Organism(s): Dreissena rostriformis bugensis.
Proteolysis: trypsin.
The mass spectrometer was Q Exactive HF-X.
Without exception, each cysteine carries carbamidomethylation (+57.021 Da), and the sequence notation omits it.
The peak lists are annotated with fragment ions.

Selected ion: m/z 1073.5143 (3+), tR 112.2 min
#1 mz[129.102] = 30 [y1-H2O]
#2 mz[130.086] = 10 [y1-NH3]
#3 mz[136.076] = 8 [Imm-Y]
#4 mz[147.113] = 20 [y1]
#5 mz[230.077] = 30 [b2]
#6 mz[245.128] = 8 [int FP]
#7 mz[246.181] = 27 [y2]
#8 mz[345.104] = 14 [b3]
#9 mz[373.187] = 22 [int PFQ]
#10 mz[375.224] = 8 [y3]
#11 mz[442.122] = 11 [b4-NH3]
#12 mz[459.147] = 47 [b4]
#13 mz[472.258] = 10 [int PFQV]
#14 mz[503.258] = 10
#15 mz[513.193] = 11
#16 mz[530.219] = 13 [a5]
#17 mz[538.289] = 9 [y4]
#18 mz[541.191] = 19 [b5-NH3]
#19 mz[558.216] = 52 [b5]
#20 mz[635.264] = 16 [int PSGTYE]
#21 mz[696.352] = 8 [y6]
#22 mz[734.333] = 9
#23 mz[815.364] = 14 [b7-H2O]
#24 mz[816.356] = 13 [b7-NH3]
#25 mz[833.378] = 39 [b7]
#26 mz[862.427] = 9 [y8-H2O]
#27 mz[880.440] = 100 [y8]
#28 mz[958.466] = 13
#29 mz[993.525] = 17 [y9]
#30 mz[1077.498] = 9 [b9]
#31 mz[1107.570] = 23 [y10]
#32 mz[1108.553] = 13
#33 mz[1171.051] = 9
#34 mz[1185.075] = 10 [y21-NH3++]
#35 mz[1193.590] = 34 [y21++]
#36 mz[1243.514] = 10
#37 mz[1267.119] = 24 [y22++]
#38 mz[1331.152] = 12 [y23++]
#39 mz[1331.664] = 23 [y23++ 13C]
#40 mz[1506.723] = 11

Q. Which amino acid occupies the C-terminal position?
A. Residue: lysine (K).

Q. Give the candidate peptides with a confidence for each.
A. NDDNVKFPFQVSFSDENKNLPSGTYEVK
ID confidence: 99%

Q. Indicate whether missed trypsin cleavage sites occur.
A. Cleavage did not occur after K6 and K18; the total is 2.

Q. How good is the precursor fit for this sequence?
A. Taking 1073.5141 as the calculated m/z, the error equals +0.2 ppm.

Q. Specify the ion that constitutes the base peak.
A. Ion: y8. m/z: 880.440. Corresponds to the last 8 residues (PSGTYEVK), charge 1+.

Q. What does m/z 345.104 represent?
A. The peak at m/z 345.104 is assigned to b3, which represents the first 3 residues (NDD), charge 1+.